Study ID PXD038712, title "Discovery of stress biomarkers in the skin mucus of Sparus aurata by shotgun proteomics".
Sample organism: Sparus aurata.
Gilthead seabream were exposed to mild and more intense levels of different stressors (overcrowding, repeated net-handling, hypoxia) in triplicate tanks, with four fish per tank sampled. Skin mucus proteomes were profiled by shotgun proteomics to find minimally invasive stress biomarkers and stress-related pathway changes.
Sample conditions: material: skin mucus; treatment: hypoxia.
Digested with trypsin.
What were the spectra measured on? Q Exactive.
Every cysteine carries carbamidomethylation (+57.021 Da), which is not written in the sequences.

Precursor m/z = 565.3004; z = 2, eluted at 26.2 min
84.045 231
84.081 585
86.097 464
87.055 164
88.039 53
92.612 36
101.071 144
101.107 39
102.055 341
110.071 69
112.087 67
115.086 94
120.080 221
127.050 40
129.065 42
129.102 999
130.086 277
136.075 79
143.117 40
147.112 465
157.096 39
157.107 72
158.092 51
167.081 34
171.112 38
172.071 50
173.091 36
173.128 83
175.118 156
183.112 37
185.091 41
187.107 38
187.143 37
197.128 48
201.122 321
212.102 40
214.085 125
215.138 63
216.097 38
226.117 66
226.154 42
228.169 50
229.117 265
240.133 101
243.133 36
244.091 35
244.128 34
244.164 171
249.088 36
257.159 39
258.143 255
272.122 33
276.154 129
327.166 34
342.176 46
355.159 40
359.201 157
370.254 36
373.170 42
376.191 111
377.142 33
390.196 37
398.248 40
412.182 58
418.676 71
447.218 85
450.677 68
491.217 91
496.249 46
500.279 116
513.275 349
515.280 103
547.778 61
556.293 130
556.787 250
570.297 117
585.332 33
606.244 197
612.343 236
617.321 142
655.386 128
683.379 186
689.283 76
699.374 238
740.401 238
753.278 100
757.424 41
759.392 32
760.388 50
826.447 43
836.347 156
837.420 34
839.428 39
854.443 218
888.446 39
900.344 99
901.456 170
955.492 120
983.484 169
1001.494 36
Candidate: RQLDGLGNEK [0.99]
Elemental formula: C46H80N16O17 | Cleavages seen: 7 of 9 | Measured neutral mass: 1128.586 Da | Residues the ladder does not order: R1-L3
Ions assigned: [(84.045, "E-H2O immonium"), (84.081, "K-NH3 immonium"), (86.097, "L/I immonium"), (87.055, "N immonium"), (88.039, "D immonium"), (101.071, "Q immonium"), (101.107, "K immonium"), (102.055, "E immonium"), (112.087, "R-NH3 immonium"), (129.102, "y1-H2O"), (130.086, "y1-NH3"), (147.112, "y1"), (258.143, "y2-H2O"), (276.154, "y2"), (342.176, "internal-GLGN"), (370.254, "a3"), (373.170, "y3-NH3"), (390.196, "y3"), (398.248, "b3"), (447.218, "y4"), (496.249, "b4-NH3"), (513.275, "b4"), (556.293, "precursor-H2O 2+"), (556.787, "precursor-NH3 2+"), (570.297, "b5"), (617.321, "y6"), (655.386, "a6"), (683.379, "b6"), (740.401, "b7"), (826.447, "a8"), (837.420, "b8-NH3"), (854.443, "b8"), (955.492, "a9"), (983.484, "b9")]
Probable second peptide in the scan: VEFM(+15.99)DDSNR (2+), giving y1 175.118, b2 229.117, y3 376.191, y4 491.217, y5 606.244, y6 753.278, y7 900.344